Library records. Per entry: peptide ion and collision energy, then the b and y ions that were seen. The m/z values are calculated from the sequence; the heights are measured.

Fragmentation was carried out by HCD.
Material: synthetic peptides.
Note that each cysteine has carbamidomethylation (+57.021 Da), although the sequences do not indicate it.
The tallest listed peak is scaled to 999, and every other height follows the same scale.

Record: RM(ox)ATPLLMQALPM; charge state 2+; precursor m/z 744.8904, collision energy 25
    peak 150.058 I=17 y1
    peak 247.111 I=999 y2
    peak 360.195 I=59 y3
    peak 400.228 I=69 b7++
    peak 465.749 I=149 b8++
    peak 476.229 I=31 b4
    peak 529.778 I=301 b9++
    peak 565.296 I=744 b10++
    peak 621.839 I=65 b11++
    peak 670.365 I=12 b12++
    peak 686.365 I=30 b6
    peak 799.449 I=122 b7
    peak 930.490 I=60 b8
    peak 1013.552 I=6 y9
    peak 1058.549 I=20 b9
    peak 1129.586 I=71 b10
    peak 1242.670 I=412 b11

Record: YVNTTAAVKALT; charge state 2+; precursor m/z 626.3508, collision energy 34
    peak 120.066 I=232 y1
    peak 233.150 I=151 y2
    peak 263.139 I=999 b2
    peak 304.187 I=11 y3
    peak 377.182 I=353 b3
    peak 432.282 I=758 y4
    peak 478.230 I=75 b4
    peak 510.280 I=13 b10++
    peak 531.350 I=219 y5
    peak 579.277 I=19 b5
    peak 602.387 I=207 y6
    peak 650.314 I=25 b6
    peak 673.424 I=242 y7
    peak 721.352 I=69 b7
    peak 774.472 I=186 y8
    peak 820.420 I=50 b8
    peak 875.520 I=93 y9
    peak 989.563 I=222 y10
    peak 1019.552 I=140 b10
    peak 1088.631 I=20 y11
    peak 1132.636 I=21 b11

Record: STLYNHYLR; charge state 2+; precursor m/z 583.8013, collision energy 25
    peak 175.119 I=165 y1
    peak 189.087 I=238 b2
    peak 288.203 I=116 y2
    peak 294.666 I=9 y4++
    peak 302.171 I=185 b3
    peak 351.688 I=73 y5++
    peak 433.219 I=371 y6++
    peak 451.266 I=221 y3
    peak 465.234 I=74 b4
    peak 489.761 I=999 y7++
    peak 540.285 I=285 y8++
    peak 579.277 I=36 b5
    peak 588.325 I=332 y4
    peak 702.368 I=594 y5
    peak 716.336 I=90 b6
    peak 865.432 I=737 y6
    peak 879.400 I=63 b7
    peak 978.516 I=363 y7
    peak 992.484 I=90 b8
    peak 1079.563 I=10 y8